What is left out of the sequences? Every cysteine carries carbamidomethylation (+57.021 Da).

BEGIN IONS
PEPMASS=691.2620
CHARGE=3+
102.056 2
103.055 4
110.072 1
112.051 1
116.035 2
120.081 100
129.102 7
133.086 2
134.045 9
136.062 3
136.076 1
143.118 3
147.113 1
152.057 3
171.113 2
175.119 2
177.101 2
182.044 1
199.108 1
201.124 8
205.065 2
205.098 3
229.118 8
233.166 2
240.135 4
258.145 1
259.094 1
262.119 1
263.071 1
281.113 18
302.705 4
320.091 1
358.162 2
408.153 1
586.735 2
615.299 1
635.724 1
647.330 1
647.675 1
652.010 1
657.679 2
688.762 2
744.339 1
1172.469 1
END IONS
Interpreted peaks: y1 at 134.045, y2 at 281.113, b2 at 229.118, b3 at 358.162, b5 at 615.299, b6 at 744.339, b10^2+ at 635.724, y1-18 at 116.035, b10-98 at 1172.469, b10-98^2+ at 586.735, b12-98^2+ at 688.762, a2 at 201.124, int(GL-28) at 143.118, int(GL) at 171.113, int(GF-28) at 177.101, int(M[Oxidation]G) at 205.065, int(GF) at 205.098, int(EK-18) at 240.135, int(EK) at 258.145, int(EE) at 259.094, int(GFG) at 262.119, int(DM[Oxidation]) at 263.071, int(DM[Oxidation]G) at 320.091, imm(E) at 102.056, imm(F) at 120.081
Best hit: VEEKEES[Phospho]DEDM[Oxidation]GFGLFD
Reliability: 0.99
Mods: phosphorylation on S7 and oxidation on M11
Precursor mass error: -0.6 ppm
Matched intensity: 81%
Bonds covered: 7 of 16

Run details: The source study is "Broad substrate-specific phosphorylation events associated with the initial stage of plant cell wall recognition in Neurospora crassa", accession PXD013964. Biological source: Neurospora crassa. Sample conditions: strain: FGSC 2489; genotype: wild type; medium: Vogel's salts, pre-grown on 2% sucrose; treatment: D-glucose; dose: 2 mM; time: 2 minute; extract: IMAC phosphopeptide enrichment. Proteolysis: trypsin. Data acquired on Q Exactive.